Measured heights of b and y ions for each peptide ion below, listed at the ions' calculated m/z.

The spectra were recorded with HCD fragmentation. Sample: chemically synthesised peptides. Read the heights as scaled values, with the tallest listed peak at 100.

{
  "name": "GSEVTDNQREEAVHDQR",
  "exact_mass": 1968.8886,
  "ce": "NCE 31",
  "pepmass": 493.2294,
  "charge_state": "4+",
  "ions": [[145.061, 26, "b2+"], [175.119, 27, "y1+"], [274.103, 13, "b3+"], [278.135, 36, "y4++"], [303.178, 100, "y2+"], [327.670, 8, "y5++"], [363.188, 12, "y6++"], [418.204, 18, "y3+"], [427.709, 8, "y7++"], [461.224, 17, "y11+++"], [499.566, 30, "y12+++"], [533.249, 84, "y13+++"], [555.263, 39, "y4+"], [566.271, 38, "y14+++"], [570.281, 10, "y9++"], [634.311, 7, "y10++"], [654.332, 13, "y5+"], [691.332, 30, "y11++"], [748.845, 43, "y12++"], [799.369, 81, "y13++"], [854.411, 9, "y7+"]]
}

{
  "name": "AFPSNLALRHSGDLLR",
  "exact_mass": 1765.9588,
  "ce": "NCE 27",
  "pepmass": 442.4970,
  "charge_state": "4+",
  "ions": [[175.119, 5, "y1+"], [219.113, 9, "b2+"], [288.203, 2, "y2+"], [401.287, 4, "y3+"], [417.582, 1, "y11+++"], [455.597, 2, "y12+++"], [477.267, 2, "y8++"], [484.607, 4, "y13+++"], [516.314, 1, "y4+"], [516.958, 100, "y14+++"], [533.809, 6, "y9++"], [565.981, 2, "y15+++"], [569.328, 16, "y10++"], [573.336, 3, "y5+"], [625.870, 8, "y11++"], [660.367, 2, "y6+"], [682.891, 19, "y12++"], [726.408, 34, "y13++"], [797.426, 1, "y7+"]]
}

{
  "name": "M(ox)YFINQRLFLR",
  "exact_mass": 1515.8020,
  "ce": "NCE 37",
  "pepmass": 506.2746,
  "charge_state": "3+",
  "ions": [[175.119, 46, "y1+"], [288.203, 7, "y2+"], [311.106, 5, "b2+"], [352.732, 4, "y5++"], [416.761, 8, "y6++"], [435.271, 13, "y3+"], [458.174, 5, "b3+"], [473.783, 44, "y7++"], [530.325, 73, "y8++"], [548.355, 19, "y4+"], [603.859, 100, "y9++"], [685.391, 31, "y10++"], [704.457, 1, "y5+"]]
}

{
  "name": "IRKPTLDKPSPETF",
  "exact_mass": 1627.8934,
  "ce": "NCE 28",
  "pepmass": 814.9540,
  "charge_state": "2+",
  "ions": [[267.134, 7, "y2+"], [270.192, 14, "b2+"], [398.287, 15, "b3+"], [476.801, 4, "b8++"], [493.229, 62, "y4+"], [525.327, 9, "b9++"], [568.843, 13, "b10++"], [580.261, 8, "y5+"], [617.369, 13, "b11++"], [677.314, 60, "y6+"], [681.891, 87, "b12++"], [709.472, 10, "b6+"], [732.414, 100, "b13++"], [758.412, 5, "y13++"], [805.409, 56, "y7+"], [824.499, 84, "b7+"], [920.436, 8, "y8+"], [952.594, 79, "b8+"], [1033.520, 3, "y9+"], [1049.647, 6, "b9+"], [1136.679, 35, "b10+"], [1231.620, 12, "y11+"], [1359.715, 12, "y12+"]]
}

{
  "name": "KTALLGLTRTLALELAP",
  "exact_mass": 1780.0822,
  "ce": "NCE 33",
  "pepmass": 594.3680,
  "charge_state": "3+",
  "ions": [[116.071, 91, "y1+"], [187.108, 17, "y2+"], [414.271, 6, "b4+"], [527.355, 8, "b5+"], [528.332, 3, "b10++"], [584.874, 6, "b11++"], [620.393, 25, "b12++"], [676.935, 34, "b13++"], [741.456, 100, "b14++"], [797.998, 19, "b15++"], [798.508, 16, "b8+"], [833.517, 9, "b16++"], [1239.778, 3, "b12+"]]
}